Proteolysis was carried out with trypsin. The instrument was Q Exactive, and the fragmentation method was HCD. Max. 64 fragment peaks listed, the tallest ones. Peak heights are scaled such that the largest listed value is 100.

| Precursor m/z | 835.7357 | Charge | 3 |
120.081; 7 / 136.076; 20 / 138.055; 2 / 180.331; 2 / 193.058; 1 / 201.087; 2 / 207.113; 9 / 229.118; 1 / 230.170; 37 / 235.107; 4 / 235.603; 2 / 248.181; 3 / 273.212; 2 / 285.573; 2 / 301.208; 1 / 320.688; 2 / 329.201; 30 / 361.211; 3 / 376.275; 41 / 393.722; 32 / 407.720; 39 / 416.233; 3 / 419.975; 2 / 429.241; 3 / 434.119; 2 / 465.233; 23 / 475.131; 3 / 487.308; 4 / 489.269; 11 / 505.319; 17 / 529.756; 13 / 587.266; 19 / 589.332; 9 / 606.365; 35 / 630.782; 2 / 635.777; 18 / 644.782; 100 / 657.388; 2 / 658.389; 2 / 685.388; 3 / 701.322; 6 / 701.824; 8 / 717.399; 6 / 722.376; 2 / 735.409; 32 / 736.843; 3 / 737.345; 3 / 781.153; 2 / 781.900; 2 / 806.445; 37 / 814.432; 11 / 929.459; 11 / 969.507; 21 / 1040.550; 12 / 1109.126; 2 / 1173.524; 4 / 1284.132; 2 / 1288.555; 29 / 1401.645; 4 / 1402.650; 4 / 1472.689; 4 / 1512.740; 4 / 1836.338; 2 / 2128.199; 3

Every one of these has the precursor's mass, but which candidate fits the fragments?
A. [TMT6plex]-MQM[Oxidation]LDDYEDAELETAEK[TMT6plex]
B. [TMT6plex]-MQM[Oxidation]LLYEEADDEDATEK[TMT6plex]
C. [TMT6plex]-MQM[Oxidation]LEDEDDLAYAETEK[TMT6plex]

C, sequence [TMT6plex]-MQM[Oxidation]LEDEDDLAYAETEK[TMT6plex].

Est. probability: 90%
Identified fragments: 136.076 = immonium Y, 230.170 = intact tag, 361.211 = b1, 376.275 = y1, 475.131 = internal DEDD, 487.308 = y2-H2O, 489.269 = b2, 505.319 = y2, 606.365 = y3, 685.388 = b4-CH4SO, 717.399 = y4-H2O, 735.409 = y4, 806.445 = y5, 814.432 = b5-CH4SO, 929.459 = b6-CH4SO, 969.507 = y6, 1040.550 = y7, 1173.524 = b8-CH4SO, 1288.555 = b9-CH4SO, 1401.645 = b10-CH4SO, 1402.650 = b10-CH4SO 13C, 1512.740 = y11